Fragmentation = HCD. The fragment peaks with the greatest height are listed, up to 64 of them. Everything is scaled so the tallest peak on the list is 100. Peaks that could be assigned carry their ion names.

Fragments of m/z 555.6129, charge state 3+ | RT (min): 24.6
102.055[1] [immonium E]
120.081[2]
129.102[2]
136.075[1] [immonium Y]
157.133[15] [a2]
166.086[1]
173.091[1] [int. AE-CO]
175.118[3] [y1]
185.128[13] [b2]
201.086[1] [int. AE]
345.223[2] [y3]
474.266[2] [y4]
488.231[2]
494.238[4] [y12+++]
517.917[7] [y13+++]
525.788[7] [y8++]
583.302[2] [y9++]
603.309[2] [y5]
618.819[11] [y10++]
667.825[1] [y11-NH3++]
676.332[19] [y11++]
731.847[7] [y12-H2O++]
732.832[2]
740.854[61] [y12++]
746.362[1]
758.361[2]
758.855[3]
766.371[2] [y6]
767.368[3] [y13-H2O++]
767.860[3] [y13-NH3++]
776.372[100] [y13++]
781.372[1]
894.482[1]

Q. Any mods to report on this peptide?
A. Negative.

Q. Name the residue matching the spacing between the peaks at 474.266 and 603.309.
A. Spacing 129.043 -> glutamate (E), residue mass 129.043.

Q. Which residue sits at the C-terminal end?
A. R = arginine.

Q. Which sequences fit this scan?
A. IAEDADRKYEEVAR
Match probability: 99%
Other possibilities: none in contention